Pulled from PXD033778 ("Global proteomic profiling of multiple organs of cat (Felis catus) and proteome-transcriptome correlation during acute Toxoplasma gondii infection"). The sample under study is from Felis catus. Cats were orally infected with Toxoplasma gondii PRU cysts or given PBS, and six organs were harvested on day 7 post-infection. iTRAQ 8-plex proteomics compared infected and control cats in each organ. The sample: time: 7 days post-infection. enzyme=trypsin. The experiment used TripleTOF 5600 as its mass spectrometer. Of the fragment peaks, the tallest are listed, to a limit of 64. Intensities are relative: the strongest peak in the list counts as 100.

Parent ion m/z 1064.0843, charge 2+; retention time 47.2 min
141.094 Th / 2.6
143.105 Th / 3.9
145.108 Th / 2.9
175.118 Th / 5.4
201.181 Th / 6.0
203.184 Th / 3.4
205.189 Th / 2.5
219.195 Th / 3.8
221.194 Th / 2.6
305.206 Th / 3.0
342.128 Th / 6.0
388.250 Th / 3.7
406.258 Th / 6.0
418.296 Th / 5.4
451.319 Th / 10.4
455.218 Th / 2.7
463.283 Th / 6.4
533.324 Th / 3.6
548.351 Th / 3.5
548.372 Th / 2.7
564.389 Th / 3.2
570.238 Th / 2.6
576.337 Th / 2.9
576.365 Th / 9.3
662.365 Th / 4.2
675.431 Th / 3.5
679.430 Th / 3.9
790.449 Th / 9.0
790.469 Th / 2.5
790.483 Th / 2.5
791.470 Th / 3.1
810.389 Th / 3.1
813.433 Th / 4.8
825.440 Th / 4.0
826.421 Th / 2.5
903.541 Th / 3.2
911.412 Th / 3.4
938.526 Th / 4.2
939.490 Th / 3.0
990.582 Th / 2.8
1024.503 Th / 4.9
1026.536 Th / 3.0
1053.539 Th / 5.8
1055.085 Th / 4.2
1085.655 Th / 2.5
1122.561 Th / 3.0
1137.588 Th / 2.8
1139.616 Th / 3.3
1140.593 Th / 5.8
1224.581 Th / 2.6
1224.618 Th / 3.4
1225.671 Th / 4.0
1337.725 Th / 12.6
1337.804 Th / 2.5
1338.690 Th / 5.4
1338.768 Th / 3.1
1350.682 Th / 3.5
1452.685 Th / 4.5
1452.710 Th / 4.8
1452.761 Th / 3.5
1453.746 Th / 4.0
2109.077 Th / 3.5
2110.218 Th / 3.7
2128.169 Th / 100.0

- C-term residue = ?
  Arginine (R)

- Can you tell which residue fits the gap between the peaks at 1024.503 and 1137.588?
  The gap comes to 113.085. The residue that fits is leucine or isoleucine (L/I), residue mass 113.084.

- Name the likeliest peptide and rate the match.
  [+304.2054]-TGIVDISILTTGMSATSR - very strong

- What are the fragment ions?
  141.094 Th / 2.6 [none]
143.105 Th / 3.9 [none]
145.108 Th / 2.9 [none]
175.118 Th / 5.4 [y1]
201.181 Th / 6.0 [none]
203.184 Th / 3.4 [none]
205.189 Th / 2.5 [none]
219.195 Th / 3.8 [none]
221.194 Th / 2.6 [none]
305.206 Th / 3.0 [none]
342.128 Th / 6.0 [none]
388.250 Th / 3.7 [none]
406.258 Th / 6.0 [b1]
418.296 Th / 5.4 [none]
451.319 Th / 10.4 [none]
455.218 Th / 2.7 [none]
463.283 Th / 6.4 [b2]
533.324 Th / 3.6 [none]
548.351 Th / 3.5 [none]
548.372 Th / 2.7 [a3]
564.389 Th / 3.2 [none]
570.238 Th / 2.6 [none]
576.337 Th / 2.9 [none]
576.365 Th / 9.3 [b3]
662.365 Th / 4.2 [none]
675.431 Th / 3.5 [b4]
679.430 Th / 3.9 [none]
790.449 Th / 9.0 [none]
790.469 Th / 2.5 [b5]
790.483 Th / 2.5 [none]
791.470 Th / 3.1 [none]
810.389 Th / 3.1 [y8]
813.433 Th / 4.8 [none]
825.440 Th / 4.0 [none]
826.421 Th / 2.5 [none]
903.541 Th / 3.2 [b6]
911.412 Th / 3.4 [y9]
938.526 Th / 4.2 [none]
939.490 Th / 3.0 [none]
990.582 Th / 2.8 [b7]
1024.503 Th / 4.9 [y10]
1026.536 Th / 3.0 [none]
1053.539 Th / 5.8 [none]
1055.085 Th / 4.2 [parent-H2O^2]
1085.655 Th / 2.5 [b8-H2O]
1122.561 Th / 3.0 [none]
1137.588 Th / 2.8 [y11]
1139.616 Th / 3.3 [none]
1140.593 Th / 5.8 [none]
1224.581 Th / 2.6 [none]
1224.618 Th / 3.4 [y12]
1225.671 Th / 4.0 [none]
1337.725 Th / 12.6 [y13]
1337.804 Th / 2.5 [none]
1338.690 Th / 5.4 [none]
1338.768 Th / 3.1 [none]
1350.682 Th / 3.5 [none]
1452.685 Th / 4.5 [none]
1452.710 Th / 4.8 [none]
1452.761 Th / 3.5 [y14]
1453.746 Th / 4.0 [none]
2109.077 Th / 3.5 [none]
2110.218 Th / 3.7 [none]
2128.169 Th / 100.0 [none]

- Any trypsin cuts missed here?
  No missed sites.

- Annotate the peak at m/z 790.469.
  Assignment for m/z 790.469: b5, i.e. the first 5 residues (TGIVD), charge 1+.

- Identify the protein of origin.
  DNA replication licensing factor MCM4 (MCM4, A0ABI7XUZ6), residues 794 to 811.

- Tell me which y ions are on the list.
  y1, y8, y9, y10, y11, y12, y13 and y14.